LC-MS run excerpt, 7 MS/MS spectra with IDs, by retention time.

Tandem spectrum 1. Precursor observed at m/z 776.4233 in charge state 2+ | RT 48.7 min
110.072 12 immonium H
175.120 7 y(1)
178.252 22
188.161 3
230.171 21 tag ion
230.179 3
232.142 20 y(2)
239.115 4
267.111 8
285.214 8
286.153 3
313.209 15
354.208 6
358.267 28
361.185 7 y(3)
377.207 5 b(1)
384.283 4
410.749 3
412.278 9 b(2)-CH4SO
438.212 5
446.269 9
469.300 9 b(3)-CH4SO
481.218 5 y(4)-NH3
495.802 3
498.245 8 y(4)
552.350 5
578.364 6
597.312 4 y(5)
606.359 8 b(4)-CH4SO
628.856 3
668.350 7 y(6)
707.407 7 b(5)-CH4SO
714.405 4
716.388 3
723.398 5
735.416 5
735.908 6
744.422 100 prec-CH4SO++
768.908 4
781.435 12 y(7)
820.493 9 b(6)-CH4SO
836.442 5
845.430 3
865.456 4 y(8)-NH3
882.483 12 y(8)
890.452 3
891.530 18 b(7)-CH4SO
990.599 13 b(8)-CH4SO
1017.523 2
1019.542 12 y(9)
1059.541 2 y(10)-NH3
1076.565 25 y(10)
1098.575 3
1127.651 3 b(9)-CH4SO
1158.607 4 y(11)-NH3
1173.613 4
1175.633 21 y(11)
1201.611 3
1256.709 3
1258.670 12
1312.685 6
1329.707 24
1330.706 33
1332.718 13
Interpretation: [TMT6plex]-M[Oxidation]VGHTIAVHEGR, probability 99%

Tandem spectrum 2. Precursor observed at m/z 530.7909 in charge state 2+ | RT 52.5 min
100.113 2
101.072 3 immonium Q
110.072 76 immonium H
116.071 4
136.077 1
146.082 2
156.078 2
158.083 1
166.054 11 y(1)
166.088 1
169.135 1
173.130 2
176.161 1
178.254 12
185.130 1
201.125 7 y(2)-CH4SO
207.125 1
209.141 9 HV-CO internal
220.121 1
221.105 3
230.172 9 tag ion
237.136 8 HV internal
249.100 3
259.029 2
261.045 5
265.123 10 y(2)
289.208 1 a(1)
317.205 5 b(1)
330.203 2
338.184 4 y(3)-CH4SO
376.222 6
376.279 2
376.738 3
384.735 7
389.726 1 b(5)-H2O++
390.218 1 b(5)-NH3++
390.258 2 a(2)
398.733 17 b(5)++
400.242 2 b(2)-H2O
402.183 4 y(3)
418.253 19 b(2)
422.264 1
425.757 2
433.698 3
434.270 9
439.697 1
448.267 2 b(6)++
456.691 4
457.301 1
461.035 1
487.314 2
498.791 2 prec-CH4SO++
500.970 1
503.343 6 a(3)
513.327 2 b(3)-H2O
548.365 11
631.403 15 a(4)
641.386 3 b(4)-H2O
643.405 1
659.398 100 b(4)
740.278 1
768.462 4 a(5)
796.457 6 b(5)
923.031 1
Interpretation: [TMT6plex]-STLQHVM[Oxidation], probability 95%

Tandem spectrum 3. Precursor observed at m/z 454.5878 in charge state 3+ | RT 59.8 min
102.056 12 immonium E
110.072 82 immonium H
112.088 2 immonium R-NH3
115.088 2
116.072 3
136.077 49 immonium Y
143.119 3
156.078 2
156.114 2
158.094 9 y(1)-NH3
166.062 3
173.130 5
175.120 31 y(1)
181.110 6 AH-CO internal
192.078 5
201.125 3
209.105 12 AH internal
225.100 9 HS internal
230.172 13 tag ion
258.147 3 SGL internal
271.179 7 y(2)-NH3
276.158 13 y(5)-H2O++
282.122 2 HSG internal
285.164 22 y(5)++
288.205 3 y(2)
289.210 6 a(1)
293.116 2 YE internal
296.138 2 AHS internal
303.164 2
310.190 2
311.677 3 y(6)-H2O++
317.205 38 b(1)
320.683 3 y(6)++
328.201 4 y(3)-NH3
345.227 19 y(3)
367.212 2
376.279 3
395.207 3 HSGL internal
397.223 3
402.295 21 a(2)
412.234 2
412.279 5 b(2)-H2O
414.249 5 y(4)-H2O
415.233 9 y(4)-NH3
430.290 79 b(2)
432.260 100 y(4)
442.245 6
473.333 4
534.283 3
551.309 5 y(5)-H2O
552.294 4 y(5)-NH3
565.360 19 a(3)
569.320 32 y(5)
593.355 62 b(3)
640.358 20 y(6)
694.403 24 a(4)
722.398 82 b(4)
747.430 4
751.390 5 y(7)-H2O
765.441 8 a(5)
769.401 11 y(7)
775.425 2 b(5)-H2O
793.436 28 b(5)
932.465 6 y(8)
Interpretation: [TMT6plex]-SLYEAHSGLR, probability 99%

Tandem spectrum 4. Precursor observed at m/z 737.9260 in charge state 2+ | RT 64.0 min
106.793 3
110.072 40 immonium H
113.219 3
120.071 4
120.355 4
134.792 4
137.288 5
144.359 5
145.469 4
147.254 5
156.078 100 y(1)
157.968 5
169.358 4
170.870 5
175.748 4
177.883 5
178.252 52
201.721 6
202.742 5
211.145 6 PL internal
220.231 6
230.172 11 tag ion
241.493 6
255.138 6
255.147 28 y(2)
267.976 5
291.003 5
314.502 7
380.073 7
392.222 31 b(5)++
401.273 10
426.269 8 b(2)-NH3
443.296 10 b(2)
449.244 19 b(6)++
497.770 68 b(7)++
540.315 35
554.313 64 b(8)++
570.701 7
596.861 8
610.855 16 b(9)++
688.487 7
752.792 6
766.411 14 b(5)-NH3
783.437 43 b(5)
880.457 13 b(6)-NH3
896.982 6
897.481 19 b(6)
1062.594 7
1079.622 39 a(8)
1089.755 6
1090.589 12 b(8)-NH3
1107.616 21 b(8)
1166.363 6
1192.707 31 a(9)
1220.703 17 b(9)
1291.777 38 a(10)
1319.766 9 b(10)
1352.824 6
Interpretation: [TMT6plex]-GRPQDNPLIVH, probability 99%

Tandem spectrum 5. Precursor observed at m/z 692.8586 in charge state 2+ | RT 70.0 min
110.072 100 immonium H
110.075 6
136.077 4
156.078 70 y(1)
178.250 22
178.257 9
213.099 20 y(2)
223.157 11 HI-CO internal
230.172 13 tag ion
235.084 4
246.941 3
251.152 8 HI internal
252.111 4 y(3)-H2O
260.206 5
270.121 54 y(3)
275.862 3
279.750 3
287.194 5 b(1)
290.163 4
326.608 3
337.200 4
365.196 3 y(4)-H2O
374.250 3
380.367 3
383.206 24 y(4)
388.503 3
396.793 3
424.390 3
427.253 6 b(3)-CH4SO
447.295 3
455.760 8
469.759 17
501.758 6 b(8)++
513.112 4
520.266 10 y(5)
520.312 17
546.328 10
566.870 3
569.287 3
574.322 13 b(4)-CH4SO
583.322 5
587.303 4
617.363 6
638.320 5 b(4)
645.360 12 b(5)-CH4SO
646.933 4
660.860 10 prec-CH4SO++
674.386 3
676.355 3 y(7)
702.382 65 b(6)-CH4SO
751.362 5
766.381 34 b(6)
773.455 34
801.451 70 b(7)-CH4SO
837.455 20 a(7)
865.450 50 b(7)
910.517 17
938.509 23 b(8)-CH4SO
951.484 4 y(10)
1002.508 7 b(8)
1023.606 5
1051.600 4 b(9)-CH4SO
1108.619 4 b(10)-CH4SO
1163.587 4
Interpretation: [TMT6plex]-GM[Oxidation]GFAGVHIGGH, probability 99%

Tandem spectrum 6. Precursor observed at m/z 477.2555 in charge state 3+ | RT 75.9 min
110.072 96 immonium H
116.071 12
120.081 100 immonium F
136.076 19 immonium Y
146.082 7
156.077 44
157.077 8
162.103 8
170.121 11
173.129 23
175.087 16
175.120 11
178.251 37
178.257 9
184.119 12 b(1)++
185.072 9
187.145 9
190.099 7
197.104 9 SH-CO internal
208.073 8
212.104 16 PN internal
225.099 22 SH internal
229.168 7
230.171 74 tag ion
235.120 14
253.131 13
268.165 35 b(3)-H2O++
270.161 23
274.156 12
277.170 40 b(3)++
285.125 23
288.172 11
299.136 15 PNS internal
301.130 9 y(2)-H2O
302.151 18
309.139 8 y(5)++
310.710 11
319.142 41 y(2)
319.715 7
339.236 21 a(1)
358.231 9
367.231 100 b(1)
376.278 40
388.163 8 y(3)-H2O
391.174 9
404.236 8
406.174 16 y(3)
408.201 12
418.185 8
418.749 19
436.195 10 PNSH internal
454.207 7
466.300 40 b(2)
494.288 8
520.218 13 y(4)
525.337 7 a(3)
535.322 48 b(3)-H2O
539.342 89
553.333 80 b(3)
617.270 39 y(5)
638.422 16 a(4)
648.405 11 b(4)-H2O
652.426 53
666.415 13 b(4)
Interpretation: [TMT6plex]-HVSIFPNSHY, probability 99%

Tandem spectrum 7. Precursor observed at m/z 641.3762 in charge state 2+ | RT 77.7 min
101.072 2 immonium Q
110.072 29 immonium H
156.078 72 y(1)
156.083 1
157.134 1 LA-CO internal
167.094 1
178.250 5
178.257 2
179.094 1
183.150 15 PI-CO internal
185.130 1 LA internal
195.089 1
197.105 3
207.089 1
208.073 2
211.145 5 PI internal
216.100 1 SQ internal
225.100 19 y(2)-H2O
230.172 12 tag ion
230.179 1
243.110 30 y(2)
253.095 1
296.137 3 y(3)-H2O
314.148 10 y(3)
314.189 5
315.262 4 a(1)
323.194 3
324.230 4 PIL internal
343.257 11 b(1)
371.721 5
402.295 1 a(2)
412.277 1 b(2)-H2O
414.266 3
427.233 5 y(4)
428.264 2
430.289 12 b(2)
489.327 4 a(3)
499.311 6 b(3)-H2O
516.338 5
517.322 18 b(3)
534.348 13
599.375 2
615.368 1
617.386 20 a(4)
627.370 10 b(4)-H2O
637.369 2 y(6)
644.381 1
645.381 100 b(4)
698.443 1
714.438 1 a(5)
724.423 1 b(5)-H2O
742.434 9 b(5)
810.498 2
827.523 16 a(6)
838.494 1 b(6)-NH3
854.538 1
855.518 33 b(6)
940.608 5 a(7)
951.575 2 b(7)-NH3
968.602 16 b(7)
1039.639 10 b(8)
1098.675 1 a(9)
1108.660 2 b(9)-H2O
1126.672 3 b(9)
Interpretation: [TMT6plex]-LSSQPILASH, probability 99%

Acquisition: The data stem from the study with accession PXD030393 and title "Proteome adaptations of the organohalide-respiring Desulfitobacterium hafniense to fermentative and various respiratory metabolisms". Origin (species): Desulfitobacterium hafniense DCB-2. The protein sample was treated with trypsin for digestion. Run on Orbitrap Fusion Lumos, fragmented with HCD.